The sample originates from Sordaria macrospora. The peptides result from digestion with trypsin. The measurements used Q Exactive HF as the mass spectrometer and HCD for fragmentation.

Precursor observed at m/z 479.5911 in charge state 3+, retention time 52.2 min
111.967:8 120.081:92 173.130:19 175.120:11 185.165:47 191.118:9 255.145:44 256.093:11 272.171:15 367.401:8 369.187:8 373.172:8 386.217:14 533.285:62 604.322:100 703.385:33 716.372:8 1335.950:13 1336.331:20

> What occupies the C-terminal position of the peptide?
R = arginine.

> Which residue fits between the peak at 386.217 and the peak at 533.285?
It works out to 147.068, which fits phenylalanine (F) (residue mass 147.068).

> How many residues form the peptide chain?
It has 13 residues.

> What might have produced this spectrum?
IVDSAFTVAFNPR [very strong]

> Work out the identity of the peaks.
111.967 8 ?
120.081 92 imm(F)
173.130 19 ?
175.120 11 y1
185.165 47 a2
191.118 9 ?
255.145 44 y2-NH3
256.093 11 ?
272.171 15 y2
367.401 8 ?
369.187 8 y3-NH3
373.172 8 int. VDSA
386.217 14 y3
533.285 62 y4
604.322 100 y5
703.385 33 y6
716.372 8 b7-H2O
1335.950 13 ?
1336.331 20 ?

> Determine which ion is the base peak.
At m/z 604.322: y5, corresponding to the last 5 residues (AFNPR), charge 1+.

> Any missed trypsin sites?
None.